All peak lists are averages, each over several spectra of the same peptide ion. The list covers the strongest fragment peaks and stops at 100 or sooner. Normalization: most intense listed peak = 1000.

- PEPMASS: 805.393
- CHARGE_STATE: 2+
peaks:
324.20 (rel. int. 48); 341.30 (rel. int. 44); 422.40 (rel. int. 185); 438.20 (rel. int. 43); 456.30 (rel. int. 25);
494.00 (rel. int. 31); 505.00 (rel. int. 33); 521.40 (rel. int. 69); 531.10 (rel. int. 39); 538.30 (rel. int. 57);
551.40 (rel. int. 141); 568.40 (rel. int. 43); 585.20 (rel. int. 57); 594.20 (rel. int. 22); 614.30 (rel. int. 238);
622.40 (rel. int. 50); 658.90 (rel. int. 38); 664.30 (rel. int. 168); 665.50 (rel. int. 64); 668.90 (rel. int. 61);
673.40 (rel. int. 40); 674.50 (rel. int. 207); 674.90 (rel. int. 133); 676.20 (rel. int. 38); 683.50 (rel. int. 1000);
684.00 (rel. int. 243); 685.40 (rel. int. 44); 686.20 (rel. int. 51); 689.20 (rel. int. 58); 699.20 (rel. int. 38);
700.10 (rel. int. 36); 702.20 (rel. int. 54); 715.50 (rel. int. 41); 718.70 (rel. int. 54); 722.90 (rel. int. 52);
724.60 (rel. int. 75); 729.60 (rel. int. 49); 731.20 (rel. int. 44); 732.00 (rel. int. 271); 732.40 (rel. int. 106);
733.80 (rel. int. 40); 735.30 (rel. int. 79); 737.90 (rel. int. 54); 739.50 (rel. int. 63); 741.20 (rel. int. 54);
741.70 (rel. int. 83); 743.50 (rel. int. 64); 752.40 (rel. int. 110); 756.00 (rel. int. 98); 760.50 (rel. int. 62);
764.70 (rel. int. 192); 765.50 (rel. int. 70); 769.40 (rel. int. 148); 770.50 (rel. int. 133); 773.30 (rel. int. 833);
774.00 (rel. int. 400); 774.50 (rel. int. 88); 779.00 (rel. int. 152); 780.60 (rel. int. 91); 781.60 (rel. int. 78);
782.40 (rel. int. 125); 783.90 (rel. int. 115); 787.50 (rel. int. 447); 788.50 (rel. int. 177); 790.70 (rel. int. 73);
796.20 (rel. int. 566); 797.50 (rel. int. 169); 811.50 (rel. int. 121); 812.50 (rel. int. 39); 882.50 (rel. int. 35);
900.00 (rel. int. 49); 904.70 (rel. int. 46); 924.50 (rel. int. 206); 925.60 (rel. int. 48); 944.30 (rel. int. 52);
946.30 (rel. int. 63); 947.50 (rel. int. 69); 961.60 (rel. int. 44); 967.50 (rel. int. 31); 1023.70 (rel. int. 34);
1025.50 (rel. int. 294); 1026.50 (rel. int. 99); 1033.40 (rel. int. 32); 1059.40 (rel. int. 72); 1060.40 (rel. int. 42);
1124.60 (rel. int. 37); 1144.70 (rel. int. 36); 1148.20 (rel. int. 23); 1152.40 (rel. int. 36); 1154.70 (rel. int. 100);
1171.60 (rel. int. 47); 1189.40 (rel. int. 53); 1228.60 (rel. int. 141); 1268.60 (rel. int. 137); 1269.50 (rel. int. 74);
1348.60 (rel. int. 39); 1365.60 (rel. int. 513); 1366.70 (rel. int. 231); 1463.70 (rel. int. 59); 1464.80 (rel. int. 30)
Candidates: {"M(ox)PPNETLFLESTSK": "99%"}
Cleavages seen: 10 of 13 | From protein: GTP-binding protein gtr2 (gtr2, O74544) | Position in protein: 27-40 | Order taken from the database: E10-S13
Annotation:
ion	m/z
y12++	683.50
precursor-H2O++	796.20
y12	1365.60
y9	1025.50
y13++	732.00
y12 isotope	1366.70
y12-H2O++	674.50
y8	924.50
y6	664.30
y5	551.40
y11	1268.60
b7-NH3	782.40
y7	811.50
y10	1154.70
y9 isotope	1026.50
y11 isotope	1269.50
b9	1059.40
b13	1463.70
b5	585.20
b6	686.20
b3-H2O	324.20
y8 isotope	925.60
b10-NH3	1171.60
b4-H2O	438.20
b9 isotope	1060.40
y7 isotope	812.50
b13 isotope	1464.80
b4	456.30

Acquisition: The sample derives from Schizosaccharomyces pombe. Dissociation method: CID. Fragments were measured at unit resolution, so match them within 0.5 m/z.